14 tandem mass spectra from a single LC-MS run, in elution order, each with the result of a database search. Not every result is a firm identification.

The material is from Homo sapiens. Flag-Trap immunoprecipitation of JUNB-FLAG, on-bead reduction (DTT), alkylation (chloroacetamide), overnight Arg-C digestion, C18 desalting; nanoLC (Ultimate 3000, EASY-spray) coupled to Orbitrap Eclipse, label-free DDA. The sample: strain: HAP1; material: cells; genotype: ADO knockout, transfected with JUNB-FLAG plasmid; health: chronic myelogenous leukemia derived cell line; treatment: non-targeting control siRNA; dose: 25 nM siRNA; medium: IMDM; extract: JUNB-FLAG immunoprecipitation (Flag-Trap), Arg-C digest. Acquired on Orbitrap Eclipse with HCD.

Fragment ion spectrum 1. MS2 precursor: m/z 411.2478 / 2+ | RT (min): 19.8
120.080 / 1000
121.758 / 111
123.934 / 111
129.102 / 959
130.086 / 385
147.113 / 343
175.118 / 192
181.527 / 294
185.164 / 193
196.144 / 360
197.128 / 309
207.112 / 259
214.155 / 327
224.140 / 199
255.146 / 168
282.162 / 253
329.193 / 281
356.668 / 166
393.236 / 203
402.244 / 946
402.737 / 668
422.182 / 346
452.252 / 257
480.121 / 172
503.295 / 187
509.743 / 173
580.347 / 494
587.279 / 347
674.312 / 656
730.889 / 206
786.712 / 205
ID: no confident match

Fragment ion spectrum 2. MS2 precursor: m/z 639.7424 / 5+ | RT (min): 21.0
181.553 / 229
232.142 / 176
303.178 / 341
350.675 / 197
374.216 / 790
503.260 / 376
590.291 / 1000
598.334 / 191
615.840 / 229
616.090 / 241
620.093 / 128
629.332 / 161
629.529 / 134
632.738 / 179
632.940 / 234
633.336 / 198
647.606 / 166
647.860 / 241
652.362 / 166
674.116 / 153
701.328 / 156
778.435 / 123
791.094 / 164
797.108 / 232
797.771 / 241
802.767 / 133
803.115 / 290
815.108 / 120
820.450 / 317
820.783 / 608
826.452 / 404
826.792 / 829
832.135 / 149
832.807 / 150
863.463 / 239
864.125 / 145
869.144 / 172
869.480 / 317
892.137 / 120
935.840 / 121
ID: not identified

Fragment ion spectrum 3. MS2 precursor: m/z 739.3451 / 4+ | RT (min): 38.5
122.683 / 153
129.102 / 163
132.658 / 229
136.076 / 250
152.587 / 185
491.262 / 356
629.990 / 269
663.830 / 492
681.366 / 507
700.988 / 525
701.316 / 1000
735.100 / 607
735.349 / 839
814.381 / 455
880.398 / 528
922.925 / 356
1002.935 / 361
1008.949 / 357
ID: unknown

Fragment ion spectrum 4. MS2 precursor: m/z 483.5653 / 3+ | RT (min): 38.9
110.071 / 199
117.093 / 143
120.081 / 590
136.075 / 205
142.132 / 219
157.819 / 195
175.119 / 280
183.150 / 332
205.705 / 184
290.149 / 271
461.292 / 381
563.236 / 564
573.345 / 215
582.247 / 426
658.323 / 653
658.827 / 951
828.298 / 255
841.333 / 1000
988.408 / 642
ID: none found

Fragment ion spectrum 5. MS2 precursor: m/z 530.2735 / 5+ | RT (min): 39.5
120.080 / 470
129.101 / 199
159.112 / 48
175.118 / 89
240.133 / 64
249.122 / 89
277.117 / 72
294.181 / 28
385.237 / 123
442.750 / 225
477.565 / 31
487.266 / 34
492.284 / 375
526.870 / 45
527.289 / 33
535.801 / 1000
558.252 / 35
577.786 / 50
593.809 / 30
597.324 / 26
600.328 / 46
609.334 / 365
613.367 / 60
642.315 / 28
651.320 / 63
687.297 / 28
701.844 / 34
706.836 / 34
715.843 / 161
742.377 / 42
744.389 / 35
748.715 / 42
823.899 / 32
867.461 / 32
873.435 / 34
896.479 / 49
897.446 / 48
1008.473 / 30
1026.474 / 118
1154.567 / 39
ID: no peptide assigned

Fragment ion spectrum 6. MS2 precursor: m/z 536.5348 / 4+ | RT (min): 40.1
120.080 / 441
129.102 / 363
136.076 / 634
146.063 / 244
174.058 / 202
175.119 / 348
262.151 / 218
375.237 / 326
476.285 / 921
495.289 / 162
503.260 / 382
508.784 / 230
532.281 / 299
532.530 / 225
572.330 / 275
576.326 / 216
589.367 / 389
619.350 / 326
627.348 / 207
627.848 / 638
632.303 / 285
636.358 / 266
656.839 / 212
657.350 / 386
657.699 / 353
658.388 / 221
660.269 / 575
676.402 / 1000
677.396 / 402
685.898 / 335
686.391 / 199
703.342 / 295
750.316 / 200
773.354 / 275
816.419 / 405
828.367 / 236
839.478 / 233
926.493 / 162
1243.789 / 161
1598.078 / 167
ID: [+42.0106]-MDKNELVQKAKLAEQAER (probable)
Bond coverage: 11 of 17
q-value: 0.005
Peak annotations:
- 175.119: y1 +R
- 503.260: y4 +QAE
- 632.303: y5 +E
- 703.342: y6 +A
- 816.419: y7 +L
- 572.330: y10²⁺ +KAK
- 636.358: y11²⁺ +Q
- 685.898: y12²⁺ +V
- 495.289: y13³⁺ +L
- 576.326: y15³⁺ +NE
- 657.350: y17³⁺ +DK
- 174.058: b1 +[+42.0106]-M
- 660.269: b5
- 773.354: b6 +L
- 926.493: y8-H2O
- 627.348: y11-H2O²⁺
- 627.848: y11-NH3²⁺
- 146.063: a1
- 532.281: precursor-NH3⁴⁺
- 532.530: precursor-NH3⁴⁺+i

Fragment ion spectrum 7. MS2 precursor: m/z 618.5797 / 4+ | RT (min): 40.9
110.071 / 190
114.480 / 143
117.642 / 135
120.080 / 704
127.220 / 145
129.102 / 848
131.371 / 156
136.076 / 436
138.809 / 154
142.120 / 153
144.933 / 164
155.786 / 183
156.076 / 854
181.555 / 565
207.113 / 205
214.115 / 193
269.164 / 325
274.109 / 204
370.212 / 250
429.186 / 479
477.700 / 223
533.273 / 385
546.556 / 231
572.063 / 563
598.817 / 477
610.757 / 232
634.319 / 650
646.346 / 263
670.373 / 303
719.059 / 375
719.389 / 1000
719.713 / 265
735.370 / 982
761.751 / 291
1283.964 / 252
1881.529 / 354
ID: GMKFAEEQLLKHGWTQGKGLGR (uncertain)
Peak annotations:
- 598.817: y11²⁺
- 646.346: y17³⁺
- 719.059: y19³⁺ +FA
- 761.751: y20³⁺ +K
- 735.370: b13²⁺
- 110.071: H immonium
- 120.080: F immonium

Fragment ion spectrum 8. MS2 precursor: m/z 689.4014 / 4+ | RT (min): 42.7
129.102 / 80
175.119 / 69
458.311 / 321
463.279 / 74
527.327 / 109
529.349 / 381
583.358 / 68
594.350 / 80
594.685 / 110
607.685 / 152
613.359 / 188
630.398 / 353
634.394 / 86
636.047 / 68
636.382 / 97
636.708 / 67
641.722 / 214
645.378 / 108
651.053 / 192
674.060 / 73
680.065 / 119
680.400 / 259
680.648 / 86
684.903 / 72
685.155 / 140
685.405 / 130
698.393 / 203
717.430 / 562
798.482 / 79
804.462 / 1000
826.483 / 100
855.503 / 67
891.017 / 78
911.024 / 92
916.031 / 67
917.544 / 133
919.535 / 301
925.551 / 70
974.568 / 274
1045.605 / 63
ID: unassigned

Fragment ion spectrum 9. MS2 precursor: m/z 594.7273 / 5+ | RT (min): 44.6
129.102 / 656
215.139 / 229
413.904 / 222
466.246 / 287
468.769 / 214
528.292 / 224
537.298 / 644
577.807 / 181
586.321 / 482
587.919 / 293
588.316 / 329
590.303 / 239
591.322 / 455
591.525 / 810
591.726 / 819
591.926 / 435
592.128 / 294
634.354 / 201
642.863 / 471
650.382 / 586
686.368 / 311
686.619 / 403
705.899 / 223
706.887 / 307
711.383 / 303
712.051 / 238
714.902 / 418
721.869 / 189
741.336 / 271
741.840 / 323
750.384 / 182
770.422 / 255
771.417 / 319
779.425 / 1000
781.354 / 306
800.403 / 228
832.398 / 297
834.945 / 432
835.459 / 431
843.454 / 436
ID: unknown

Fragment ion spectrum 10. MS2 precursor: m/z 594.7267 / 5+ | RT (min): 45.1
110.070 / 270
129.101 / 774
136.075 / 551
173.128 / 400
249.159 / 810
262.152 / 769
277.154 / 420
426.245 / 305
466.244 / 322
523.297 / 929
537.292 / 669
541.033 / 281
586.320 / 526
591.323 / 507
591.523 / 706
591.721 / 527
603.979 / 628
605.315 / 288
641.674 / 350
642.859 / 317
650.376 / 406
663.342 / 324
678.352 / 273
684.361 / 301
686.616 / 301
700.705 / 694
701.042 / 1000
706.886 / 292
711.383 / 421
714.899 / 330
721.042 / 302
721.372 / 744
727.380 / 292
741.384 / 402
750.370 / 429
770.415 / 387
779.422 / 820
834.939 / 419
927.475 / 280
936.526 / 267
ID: no reliable match

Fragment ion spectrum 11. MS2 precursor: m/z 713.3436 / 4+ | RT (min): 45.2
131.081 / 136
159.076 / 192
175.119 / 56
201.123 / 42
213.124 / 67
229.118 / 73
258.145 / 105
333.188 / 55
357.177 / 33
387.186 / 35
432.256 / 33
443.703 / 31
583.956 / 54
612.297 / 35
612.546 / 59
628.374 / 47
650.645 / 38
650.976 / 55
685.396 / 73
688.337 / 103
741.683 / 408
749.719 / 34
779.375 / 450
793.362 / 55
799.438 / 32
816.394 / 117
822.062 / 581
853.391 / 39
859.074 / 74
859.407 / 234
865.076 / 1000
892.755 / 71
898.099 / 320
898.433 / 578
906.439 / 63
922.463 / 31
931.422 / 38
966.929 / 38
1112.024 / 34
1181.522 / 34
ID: SAVEQLC[+57.0215]LAESTRPRMTVEEQMER (probable)
Bond coverage: 9 of 23
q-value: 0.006
Peak annotations:
- 175.119: y1 +R
- 583.956: y14³⁺
- 650.645: y16³⁺ +AE
- 688.337: y17³⁺ +L
- 1112.024: y18²⁺ +C[+57.0215]
- 741.683: y18³⁺
- 779.375: y19³⁺ +L
- 822.062: y20³⁺ +Q
- 865.076: y21³⁺ +E
- 898.099: y22³⁺ +V
- 159.076: b2 +SA
- 258.145: b3 +V
- 387.186: b4 +E
- 892.755: b23³⁺
- 931.422: y15-NH3²⁺
- 906.439: b16-H2O²⁺
- 131.081: a2
- 201.123: int(TV)
- 229.118: int(VE)
- 357.177: int(VEQ)
- 650.976: y16³⁺+i
- 898.433: y22³⁺+i

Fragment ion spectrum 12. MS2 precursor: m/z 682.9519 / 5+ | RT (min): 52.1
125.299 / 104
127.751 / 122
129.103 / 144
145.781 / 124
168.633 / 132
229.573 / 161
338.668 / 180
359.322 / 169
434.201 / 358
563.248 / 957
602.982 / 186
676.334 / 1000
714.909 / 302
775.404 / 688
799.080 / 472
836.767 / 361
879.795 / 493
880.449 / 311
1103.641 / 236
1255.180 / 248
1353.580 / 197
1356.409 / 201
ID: no peptide assigned

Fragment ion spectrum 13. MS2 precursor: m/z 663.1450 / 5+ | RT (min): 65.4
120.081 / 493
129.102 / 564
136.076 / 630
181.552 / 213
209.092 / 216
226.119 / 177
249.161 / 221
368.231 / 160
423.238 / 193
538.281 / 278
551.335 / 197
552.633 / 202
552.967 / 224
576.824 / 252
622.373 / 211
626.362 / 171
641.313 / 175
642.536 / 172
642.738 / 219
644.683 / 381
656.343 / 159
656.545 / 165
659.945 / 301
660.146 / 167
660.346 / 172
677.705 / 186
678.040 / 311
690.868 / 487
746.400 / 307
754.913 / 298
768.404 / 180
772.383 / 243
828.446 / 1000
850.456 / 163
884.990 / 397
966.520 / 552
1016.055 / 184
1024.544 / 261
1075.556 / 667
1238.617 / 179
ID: unknown

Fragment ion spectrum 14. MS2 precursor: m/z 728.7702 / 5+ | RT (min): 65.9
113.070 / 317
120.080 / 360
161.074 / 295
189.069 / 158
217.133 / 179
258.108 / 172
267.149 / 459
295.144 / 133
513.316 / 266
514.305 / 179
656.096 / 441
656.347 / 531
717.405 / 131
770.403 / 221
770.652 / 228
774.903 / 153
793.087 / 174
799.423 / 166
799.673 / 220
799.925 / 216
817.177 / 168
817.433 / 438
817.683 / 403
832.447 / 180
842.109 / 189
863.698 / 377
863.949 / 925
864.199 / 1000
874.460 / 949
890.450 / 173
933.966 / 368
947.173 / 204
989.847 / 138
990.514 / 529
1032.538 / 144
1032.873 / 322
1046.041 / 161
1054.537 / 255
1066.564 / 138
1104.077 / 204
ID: unknown